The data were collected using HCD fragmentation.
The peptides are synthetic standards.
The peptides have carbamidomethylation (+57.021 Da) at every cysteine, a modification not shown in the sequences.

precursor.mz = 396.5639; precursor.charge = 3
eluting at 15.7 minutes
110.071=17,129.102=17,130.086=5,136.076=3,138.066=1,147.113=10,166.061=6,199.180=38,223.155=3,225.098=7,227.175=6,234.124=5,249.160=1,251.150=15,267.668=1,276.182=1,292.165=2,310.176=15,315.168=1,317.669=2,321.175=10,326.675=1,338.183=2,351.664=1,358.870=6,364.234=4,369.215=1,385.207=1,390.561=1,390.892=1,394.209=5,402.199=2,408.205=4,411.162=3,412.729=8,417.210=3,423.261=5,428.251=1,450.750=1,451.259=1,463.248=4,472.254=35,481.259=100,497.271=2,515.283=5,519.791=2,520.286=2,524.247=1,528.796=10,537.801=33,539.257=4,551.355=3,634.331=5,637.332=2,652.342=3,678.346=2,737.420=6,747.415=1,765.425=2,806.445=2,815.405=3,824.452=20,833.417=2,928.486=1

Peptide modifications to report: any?
None.

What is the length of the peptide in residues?
A total of 10 residues.

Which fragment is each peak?
y1 at 147.113, y2 at 310.176, y3 at 423.261, y4 at 551.355, y4^2 at 276.182, y6 at 737.420, y6^2 at 369.215, y7 at 824.452, y7^2 at 412.729, y8^2 at 481.259, y8^3 at 321.175, y9^2 at 537.801, y9^3 at 358.870, b2 at 227.175, b3 at 364.234, b6 at 637.332, b7 at 765.425, y1-H2O at 129.102, y1-NH3 at 130.086, y2-H2O at 292.165, y4-NH3^2 at 267.668, y7-H2O at 806.445, y8-H2O^2 at 472.254, y9-H2O^2 at 528.796, b7-H2O at 747.415, a2 at 199.180, precursor-H2O^3 at 390.561, precursor-NH3^3 at 390.892, int IH-CO at 223.155, int HS at 225.098, int IH at 251.150, int GEK at 315.168, int IHS at 338.183, int SGEK at 402.199, int HSGE at 411.162, int GEKI at 428.251, H immonium at 110.071, Y immonium at 136.076

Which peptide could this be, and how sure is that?
IIHSGEKIYK
Certainty: secure, 99%
Could also be: -